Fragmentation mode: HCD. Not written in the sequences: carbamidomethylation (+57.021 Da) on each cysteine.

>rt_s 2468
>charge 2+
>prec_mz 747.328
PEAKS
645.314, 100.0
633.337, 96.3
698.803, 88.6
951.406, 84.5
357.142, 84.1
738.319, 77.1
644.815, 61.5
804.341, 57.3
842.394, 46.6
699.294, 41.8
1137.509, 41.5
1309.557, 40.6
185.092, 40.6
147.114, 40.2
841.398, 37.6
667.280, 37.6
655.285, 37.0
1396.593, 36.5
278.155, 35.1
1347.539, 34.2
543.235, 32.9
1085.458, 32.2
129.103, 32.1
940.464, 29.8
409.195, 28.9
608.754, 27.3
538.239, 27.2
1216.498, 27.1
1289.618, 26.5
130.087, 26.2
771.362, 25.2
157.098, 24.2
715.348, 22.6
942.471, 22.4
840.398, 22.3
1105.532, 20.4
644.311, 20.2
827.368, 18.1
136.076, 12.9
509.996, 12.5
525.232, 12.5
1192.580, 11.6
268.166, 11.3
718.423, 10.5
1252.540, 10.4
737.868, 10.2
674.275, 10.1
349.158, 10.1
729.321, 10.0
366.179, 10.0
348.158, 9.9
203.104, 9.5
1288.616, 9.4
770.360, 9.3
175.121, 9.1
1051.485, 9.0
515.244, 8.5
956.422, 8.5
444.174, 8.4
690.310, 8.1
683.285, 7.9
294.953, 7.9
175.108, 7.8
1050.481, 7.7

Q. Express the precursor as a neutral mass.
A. 1492.641 Da, i.e. (m/z − 1.00728) × 2.

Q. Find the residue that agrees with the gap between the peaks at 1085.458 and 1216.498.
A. Subtraction gives 131.040, which matches the residue mass of methionine (M) (131.040).

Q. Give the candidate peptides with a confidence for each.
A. PSGDSVFHEEMMK [99%]

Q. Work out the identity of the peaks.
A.
y12(2+)	698.803
y7	951.406
b4	357.142
p-H2O(2+)	738.319
y6	804.341
y9	1137.509
y11	1309.557
b2	185.092
y1	147.114
y5	667.280
y11(2+)	655.285
y12	1396.593
y2	278.155
b12	1347.539
b10	1085.458
y1-H2O	129.103
y3	409.195
b11(2+)	608.754
y4	538.239
b11	1216.498
y1-NH3	130.087
a2	157.098
b8	827.368
b6-H2O	525.232
y10	1252.540
b12(2+)	674.275
y8+i	1051.485
b9	956.422
b5	444.174
b7	690.310
y8	1050.481

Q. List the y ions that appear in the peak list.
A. y1, y2, y3, y4, y5, y6, y7, y8, y9, y10, y11 and y12.

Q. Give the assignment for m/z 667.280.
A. The m/z 667.280 peak is y5, meaning the last 5 residues (EEMMK), charge 1+.